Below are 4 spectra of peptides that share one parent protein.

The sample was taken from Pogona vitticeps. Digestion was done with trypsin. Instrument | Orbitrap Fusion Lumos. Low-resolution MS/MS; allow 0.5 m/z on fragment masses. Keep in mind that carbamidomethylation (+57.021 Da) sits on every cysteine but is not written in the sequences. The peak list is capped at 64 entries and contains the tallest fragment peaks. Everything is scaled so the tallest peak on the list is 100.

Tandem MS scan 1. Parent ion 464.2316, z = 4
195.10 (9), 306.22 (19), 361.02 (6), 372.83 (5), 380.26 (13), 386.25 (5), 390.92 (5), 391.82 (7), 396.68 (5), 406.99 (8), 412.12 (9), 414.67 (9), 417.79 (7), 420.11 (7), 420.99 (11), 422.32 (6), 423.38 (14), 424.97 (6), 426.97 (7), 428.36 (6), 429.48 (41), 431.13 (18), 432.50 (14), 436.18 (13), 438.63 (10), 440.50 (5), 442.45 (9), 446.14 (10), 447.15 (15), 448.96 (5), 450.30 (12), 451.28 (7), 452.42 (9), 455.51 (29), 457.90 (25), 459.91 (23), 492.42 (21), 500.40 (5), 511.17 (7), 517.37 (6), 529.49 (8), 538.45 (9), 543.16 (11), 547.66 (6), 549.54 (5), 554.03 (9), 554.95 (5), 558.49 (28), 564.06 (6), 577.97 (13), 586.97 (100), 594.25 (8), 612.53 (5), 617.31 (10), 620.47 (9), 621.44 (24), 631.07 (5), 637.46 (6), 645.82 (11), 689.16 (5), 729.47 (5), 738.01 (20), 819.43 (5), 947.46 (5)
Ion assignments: 306.22 [y2] | 620.47 [y5] | 819.43 [y7] | 947.46 [y8] | 538.45 [y9^2] | 645.82 [y11^2] | 431.13 [y11^3] | 738.01 [y13^2] | 195.10 [b2] | 380.26 [b4] | 554.03 [b11^2] | 492.42 [y4 or y13^3]
Candidate sequences: {"GHGQPSSQKKAQQADMR": 0.99}

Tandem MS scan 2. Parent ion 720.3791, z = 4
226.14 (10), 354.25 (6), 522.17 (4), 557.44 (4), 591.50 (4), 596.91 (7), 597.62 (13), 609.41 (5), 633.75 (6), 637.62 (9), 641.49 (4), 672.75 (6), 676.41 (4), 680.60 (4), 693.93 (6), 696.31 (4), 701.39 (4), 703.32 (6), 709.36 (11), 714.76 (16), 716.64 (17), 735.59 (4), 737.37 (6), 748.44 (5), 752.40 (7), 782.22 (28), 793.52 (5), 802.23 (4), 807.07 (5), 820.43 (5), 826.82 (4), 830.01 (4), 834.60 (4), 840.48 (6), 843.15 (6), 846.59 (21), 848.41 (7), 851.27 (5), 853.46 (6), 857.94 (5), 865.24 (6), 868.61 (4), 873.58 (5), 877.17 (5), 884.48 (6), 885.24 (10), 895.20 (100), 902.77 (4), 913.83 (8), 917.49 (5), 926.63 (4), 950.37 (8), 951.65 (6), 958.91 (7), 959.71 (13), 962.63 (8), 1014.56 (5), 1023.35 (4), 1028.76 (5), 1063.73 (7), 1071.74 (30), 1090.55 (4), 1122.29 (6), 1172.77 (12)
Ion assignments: 637.62 [y10^2] | 716.64 [y12^2] | 846.59 [y14^2] | 895.20 [y15^2] | 1071.74 [y18^2] | 714.76 [y18^3] | 1172.77 [y20^2] | 885.24 [y23^3] | 226.14 [b3] | 737.37 [b8] | 834.60 [b9] | 962.63 [b10] | 1090.55 [b11] | 709.36 [a8 or y18-17^3] | 782.22 [y13^2 or y20^3] | 950.37 [y16-18^2 or y16-17^2]
Candidate sequences: {"GAPLPVTTPQQPEMSAPQERQLPHLR": 0.99}

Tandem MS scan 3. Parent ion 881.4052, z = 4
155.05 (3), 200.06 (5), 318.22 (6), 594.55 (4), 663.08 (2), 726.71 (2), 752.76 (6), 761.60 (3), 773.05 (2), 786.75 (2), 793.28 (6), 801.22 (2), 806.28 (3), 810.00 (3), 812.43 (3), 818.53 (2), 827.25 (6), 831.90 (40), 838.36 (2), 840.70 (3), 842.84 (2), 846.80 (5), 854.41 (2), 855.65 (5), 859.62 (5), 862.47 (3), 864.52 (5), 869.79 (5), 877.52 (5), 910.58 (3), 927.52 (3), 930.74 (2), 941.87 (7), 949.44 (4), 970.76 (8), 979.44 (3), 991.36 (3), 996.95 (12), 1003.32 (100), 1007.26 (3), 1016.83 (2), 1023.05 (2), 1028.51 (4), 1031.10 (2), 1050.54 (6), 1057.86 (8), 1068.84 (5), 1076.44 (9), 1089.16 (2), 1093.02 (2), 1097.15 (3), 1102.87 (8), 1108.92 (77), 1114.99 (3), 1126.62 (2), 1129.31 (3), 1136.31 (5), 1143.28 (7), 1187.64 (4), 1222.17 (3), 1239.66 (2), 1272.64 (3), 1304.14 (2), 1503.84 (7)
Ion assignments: 862.47 [y7] | 949.44 [y8] | 1187.64 [y10] | 1007.26 [y17^2] | 1222.17 [y21^2] | 970.76 [y25^3] | 1076.44 [y28^3] | 1108.92 [y29^3] | 200.06 [b2] | 996.95 [y26-18^3 or b27-17^3]
Candidate sequences: {"AQPGYPSSEYSQQSRQPSGYHHTSESQKSQR": 0.99}

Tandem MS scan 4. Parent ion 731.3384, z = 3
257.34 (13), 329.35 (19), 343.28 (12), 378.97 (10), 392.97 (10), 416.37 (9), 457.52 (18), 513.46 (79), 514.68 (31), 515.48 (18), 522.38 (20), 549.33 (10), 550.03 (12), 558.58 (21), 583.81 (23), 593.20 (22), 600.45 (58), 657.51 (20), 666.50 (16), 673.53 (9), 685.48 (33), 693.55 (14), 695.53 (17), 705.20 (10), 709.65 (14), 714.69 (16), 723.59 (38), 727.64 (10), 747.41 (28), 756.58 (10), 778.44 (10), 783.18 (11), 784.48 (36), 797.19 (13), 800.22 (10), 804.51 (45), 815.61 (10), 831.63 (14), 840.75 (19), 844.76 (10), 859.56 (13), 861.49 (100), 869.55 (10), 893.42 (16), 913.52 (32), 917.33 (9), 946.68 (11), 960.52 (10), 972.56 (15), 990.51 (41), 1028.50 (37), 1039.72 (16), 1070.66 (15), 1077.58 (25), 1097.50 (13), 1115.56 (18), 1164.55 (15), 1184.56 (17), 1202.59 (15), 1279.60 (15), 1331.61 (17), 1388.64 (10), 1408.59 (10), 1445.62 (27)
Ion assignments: 329.35 [y3] | 416.37 [y4] | 513.46 [y5] | 257.34 [y5^2] | 600.45 [y6] | 747.41 [y7] | 804.51 [y8] | 861.49 [y9] | 990.51 [y10] | 1077.58 [y11] | 1164.55 [y12] | 1279.60 [y13] | 1408.59 [y14] | 705.20 [y14^2] | 893.42 [y17^2] | 522.38 [b4] | 685.48 [b5] | 343.28 [b5^2] | 784.48 [b6] | 392.97 [b6^2] | 913.52 [b7] | 457.52 [b7^2] | 1028.50 [b8] | 1115.56 [b9] | 558.58 [b9^2] | 1202.59 [b10] | 1331.61 [b11] | 666.50 [b11^2] | 1388.64 [b12] | 1445.62 [b13] | 723.59 [b13^2] | 797.19 [b14^2] | 840.75 [b15^2] | 1097.50 [b9-18] | 1184.56 [b10-18] | 831.63 [b15-18^2] | 657.51 [b11-18^2 or a5]
Candidate sequences: {"LRHDYVEDSSEGGFSPSPGR": 0.99}

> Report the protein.
Protein bassoon isoform X1 (BSN, A0ABM5FKL8).